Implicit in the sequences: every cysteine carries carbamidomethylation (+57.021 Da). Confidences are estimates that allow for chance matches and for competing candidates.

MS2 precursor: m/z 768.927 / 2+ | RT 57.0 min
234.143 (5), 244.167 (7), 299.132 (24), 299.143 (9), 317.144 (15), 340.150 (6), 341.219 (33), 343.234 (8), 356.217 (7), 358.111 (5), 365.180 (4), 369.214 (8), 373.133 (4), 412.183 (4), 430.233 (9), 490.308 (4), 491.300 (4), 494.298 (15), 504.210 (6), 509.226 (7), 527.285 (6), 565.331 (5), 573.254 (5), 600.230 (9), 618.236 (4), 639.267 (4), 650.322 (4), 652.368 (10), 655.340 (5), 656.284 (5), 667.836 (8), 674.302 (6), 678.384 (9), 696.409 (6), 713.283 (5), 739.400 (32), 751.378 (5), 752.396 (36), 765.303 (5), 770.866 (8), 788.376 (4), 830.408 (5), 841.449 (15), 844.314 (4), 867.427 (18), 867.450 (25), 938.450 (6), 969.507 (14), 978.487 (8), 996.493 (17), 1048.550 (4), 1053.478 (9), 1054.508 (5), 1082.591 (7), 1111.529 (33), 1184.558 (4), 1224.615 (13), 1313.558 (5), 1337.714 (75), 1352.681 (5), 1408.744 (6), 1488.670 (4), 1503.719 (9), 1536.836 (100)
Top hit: KAPSAIQYSTFPVK, 99%
Mods: none; Formula: C72H113N17O20; Matched intensity: 21%; From protein: Uncharacterized protein C3H7.08c (SPBC3H7.08c, O74383); Measured neutral mass: 1535.839 Da; Residues the ladder does not order: P3-A5, S9-T10, P12-K14
Labelled peaks: 343.234 is y3+, 369.214 is int PSAI, 430.233 is b8++, 490.308 is y4+, 678.384 is y6+, 696.409 is b7+, 841.449 is y7+, 969.507 is y8+, 1082.591 is y9+, 1337.714 is y12+, 1408.744 is y13+

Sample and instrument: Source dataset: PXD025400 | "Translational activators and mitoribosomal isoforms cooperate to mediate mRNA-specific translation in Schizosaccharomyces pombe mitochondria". Sample organism: Schizosaccharomyces pombe 927. Sample conditions: material: mitochondria; extract: anti-cMyc immunoprecipitate. The protein sample was treated with trypsin for digestion. Measurements were performed with timsTOF Pro as the instrument.